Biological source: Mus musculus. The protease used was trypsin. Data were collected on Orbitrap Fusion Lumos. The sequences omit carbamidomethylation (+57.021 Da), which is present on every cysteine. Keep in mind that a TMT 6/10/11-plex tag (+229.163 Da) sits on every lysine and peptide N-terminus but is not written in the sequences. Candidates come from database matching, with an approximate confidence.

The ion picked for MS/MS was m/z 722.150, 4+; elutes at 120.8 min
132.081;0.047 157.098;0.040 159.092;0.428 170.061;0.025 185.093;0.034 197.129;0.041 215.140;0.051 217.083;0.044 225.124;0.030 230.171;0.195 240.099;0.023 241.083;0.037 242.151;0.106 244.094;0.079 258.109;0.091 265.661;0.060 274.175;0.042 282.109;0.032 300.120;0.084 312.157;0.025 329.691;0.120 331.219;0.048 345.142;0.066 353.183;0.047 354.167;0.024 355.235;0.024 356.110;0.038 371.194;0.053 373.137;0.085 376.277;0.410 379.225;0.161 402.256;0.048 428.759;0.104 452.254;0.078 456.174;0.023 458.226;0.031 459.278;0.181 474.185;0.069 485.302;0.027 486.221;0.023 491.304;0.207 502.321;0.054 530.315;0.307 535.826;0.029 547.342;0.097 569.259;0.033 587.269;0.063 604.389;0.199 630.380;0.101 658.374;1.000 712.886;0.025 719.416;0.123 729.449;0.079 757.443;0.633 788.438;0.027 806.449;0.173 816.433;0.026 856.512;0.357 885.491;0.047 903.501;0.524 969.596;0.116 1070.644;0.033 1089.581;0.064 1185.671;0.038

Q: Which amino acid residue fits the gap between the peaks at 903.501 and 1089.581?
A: The spacing comes out at 186.080. That corresponds to tryptophan (W), residue mass 186.079.

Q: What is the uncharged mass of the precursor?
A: 2884.571 Da, where the mass equals 4 times (m/z − 1.00728).

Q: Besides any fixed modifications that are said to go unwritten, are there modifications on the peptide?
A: No reportable modification.

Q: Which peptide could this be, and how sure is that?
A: TAGAQVVLTDQELQLWPSDLDK - high, 99%

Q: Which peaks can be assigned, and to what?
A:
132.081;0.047[?] 157.098;0.040[int. PS-28] 159.092;0.428[imm(W)] 170.061;0.025[?] 185.093;0.034[int. PS] 197.129;0.041[int. LT-18] 215.140;0.051[int. LT] 217.083;0.044[int. TD] 225.124;0.030[?] 230.171;0.195[whole tag] 240.099;0.023[int. QE-18] 241.083;0.037[?] 242.151;0.106[int. LQ] 244.094;0.079[int. DQ] 258.109;0.091[int. QE] 265.661;0.060[?] 274.175;0.042[?] 282.109;0.032[int. PSD-18] 300.120;0.084[int. PSD] 312.157;0.025[?] 329.691;0.120[?] 331.219;0.048[b1] 345.142;0.066[int. TDQ] 353.183;0.047[int. QEL-18] 354.167;0.024[?] 355.235;0.024[int. LQL] 356.110;0.038[?] 371.194;0.053[int. QEL] 373.137;0.085[int. DQE] 376.277;0.410[y1] 379.225;0.161[?] 402.256;0.048[b2] 428.759;0.104[?] 452.254;0.078[y6^2+] 456.174;0.023[?] 458.226;0.031[int. LTDQ] 459.278;0.181[b3] 474.185;0.069[int. TDQE] 485.302;0.027[?] 486.221;0.023[int. DQEL] 491.304;0.207[y2] 502.321;0.054[a4] 530.315;0.307[b4] 535.826;0.029[?] 547.342;0.097[?] 569.259;0.033[?] 587.269;0.063[?] 604.389;0.199[y3] 630.380;0.101[a5] 658.374;1.000[b5] 712.886;0.025[?] 719.416;0.123[y4] 729.449;0.079[a6] 757.443;0.633[b6] 788.438;0.027[y5-18] 806.449;0.173[y5] 816.433;0.026[?] 856.512;0.357[b7] 885.491;0.047[y6-18] 903.501;0.524[y6] 969.596;0.116[b8] 1070.644;0.033[b9] 1089.581;0.064[y7] 1185.671;0.038[b10]